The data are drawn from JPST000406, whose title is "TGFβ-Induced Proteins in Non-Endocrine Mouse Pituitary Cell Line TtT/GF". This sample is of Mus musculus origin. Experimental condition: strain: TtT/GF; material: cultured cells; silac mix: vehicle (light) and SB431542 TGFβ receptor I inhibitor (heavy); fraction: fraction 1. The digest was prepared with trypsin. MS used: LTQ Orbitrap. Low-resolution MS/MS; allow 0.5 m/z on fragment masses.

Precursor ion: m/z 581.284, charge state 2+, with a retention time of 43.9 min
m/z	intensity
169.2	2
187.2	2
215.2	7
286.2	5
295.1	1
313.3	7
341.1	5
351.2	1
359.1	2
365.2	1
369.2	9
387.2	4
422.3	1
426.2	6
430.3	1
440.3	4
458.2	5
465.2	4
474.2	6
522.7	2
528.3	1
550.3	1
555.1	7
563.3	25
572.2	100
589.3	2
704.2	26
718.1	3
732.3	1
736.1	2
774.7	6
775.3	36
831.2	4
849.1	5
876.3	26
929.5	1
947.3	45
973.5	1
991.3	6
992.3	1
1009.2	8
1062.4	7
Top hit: VDATADYIC[Carbamidomethyl]K[Label:13C(6)]
Conf.: 99%
Not ruled out: none
Chemical formula: C43[13C]6H78N12O18S; Calculated monoisotopic mass: 1160.5479 Da; Bonds covered: 9 of 9; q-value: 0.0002; Protein: ATP-citrate synthase (Acly, Q91V92); Organism: Mus musculus; Precursor neutral mass: 1160.553 Da
Assigned peaks: 215.2 (b(2)); 286.2 (b(3)); 313.3 (y(2)); 359.1 (a(4)); 369.2 (b(4)-18); 387.2 (b(4)); 426.2 (y(3)); 440.3 (b(5)-18); 458.2 (b(5)); 465.2 (y(8)-18(2+)); 474.2 (y(8)(2+)); 522.7 (y(9)-18(2+)); 555.1 (b(6)-18); 572.2 (parent-18(2+)); 589.3 (y(4)); 704.2 (y(5)); 718.1 (b(7)-18); 736.1 (b(7)); 775.3 (y(6)); 831.2 (b(8)-18); 876.3 (y(7)); 947.3 (y(8)); 991.3 (b(9)-18); 992.3 (b(9)-18+i); 1009.2 (b(9)); 1062.4 (y(9))